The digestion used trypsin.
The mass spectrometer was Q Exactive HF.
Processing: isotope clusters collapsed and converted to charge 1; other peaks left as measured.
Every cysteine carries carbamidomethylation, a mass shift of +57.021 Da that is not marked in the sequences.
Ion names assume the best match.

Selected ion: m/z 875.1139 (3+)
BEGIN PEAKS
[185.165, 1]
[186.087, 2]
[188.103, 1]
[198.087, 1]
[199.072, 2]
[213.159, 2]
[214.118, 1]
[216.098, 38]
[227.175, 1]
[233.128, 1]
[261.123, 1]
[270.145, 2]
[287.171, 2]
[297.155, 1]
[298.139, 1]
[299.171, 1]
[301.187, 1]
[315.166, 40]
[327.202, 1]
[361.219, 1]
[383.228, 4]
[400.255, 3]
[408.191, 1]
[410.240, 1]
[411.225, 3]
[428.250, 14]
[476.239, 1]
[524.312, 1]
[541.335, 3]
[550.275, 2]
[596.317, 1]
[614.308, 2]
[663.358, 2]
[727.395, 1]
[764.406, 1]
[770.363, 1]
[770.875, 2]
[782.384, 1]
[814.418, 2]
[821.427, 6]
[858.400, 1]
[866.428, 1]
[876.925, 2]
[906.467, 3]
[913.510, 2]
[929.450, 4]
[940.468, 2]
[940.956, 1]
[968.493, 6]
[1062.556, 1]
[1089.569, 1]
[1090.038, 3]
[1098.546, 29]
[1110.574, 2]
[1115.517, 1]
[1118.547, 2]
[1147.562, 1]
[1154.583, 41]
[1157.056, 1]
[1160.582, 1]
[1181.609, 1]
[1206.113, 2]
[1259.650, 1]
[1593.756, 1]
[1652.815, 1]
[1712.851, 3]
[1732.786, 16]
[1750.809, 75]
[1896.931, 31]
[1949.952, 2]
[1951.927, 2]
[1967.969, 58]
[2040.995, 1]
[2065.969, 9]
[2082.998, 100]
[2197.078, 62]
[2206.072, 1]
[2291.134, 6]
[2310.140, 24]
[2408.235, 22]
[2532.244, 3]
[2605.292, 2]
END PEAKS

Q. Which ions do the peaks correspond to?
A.
185.165: int(VL-CO)
188.103: a2
198.087: b2-H2O
199.072: b2-NH3
213.159: int(VL)
214.118: int(NV)
216.098: b2
227.175: int(LI)
287.171: a3
297.155: b3-H2O
298.139: b3-NH3
315.166: b3
327.202: int(NVL)
400.255: a4
410.240: b4-H2O
428.250: b4
476.239: y8-NH3++
524.312: b5-NH3
541.335: b5
550.275: y4
596.317: int(PIRND)
663.358: y5
727.395: b7
764.406: y6
770.363: y13++
821.427: y7
866.428: y15-H2O++
968.493: y8
1090.038: y19-NH3++
1098.546: y19++
1652.815: y14
1896.931: y16
1949.952: y17-H2O
1967.969: y17
2065.969: y18-NH3
2082.998: y18
2408.235: y21

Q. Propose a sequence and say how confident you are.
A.
#1 TNVLIDAFPIRNDGEFGTINNFR	99%

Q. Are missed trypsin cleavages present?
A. 1 missed: after R11.

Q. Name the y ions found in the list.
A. y4, y5, y6, y7, y8, y13, y14, y16, y17, y18, y19 and y21.

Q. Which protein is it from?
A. Beclin-1-like protein (ATG6, Q9M367), residues 304 to 326.

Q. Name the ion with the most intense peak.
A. You are looking at y18 at m/z 2082.998, which corresponds to the last 18 residues (DAFPIRNDGEFGTINNFR), charge 1+.